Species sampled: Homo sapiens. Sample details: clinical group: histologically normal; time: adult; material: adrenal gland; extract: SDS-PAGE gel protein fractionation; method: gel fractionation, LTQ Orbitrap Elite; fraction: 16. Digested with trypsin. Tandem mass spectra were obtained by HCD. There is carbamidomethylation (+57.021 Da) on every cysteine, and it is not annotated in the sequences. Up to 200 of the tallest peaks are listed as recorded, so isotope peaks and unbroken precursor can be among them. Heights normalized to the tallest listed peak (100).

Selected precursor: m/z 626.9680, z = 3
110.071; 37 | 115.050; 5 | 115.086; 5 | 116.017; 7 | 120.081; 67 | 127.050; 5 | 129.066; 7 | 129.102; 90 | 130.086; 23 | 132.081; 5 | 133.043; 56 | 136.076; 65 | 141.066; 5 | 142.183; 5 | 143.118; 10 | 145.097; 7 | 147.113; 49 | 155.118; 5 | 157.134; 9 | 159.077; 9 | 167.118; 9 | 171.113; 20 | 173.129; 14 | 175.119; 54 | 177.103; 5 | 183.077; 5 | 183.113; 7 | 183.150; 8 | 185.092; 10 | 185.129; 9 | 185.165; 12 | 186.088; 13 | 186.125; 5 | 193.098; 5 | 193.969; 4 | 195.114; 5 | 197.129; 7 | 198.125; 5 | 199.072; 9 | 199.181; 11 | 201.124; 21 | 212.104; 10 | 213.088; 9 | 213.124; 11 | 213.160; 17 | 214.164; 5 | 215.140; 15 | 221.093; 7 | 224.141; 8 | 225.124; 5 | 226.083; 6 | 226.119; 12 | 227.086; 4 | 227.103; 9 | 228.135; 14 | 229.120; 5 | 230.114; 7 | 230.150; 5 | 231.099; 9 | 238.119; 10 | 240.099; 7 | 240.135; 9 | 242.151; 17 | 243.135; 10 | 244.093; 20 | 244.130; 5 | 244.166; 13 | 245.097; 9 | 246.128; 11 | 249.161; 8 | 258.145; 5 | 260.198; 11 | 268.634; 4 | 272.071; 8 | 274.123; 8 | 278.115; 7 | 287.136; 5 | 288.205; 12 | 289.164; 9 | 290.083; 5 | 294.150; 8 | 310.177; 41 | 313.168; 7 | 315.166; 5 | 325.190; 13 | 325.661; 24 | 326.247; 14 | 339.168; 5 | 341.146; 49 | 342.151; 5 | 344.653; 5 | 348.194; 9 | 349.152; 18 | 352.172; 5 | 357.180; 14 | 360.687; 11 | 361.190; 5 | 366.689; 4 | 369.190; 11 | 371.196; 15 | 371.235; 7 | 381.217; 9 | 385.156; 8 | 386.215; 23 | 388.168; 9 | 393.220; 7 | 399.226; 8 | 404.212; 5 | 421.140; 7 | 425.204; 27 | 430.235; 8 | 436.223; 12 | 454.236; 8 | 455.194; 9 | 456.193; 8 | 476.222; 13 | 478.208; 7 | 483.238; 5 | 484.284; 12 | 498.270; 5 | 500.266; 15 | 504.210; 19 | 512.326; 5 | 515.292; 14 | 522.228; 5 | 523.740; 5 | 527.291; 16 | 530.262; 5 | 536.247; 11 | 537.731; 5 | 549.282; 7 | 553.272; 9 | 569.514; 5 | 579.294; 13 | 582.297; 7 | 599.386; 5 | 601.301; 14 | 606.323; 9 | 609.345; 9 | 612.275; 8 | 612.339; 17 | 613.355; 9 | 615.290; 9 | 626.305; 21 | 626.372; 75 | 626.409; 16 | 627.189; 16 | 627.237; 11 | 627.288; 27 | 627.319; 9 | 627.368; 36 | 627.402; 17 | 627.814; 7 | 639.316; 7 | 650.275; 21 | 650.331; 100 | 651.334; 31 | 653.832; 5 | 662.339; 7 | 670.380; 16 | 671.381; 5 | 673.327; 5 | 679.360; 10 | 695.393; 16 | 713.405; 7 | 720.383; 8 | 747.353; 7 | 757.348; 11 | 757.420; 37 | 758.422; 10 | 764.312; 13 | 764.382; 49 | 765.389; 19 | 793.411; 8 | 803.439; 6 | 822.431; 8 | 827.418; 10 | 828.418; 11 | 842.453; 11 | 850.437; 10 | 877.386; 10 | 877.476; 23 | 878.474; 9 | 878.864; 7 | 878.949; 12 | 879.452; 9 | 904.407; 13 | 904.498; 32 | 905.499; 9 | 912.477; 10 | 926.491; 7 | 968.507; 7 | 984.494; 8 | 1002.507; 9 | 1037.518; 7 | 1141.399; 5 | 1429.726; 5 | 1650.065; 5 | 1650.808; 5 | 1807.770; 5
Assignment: [Acetyl]-AKELGATECINPQDYK
How sure: confident
Formula: C80H127N21O29S
Monoisotopic mass: 1877.8829 Da
Precursor error: -0.4 ppm
Peaks accounted for: y1-H2O 129.10 | imm Y 136.08 | imm C(cam) 133.04 | y1 147.11 | y2 310.18 | y3 425.20 | y5++ 325.66 | y1-NH3 130.09 | b6 612.34 | b2 242.15 | b3 371.20 | b4 484.28 | y4-NH3 536.25 | b7-H2O++ 348.19 | y4 553.27 | b11++ 615.29 | b2-H2O 224.14 | b2-NH3 225.12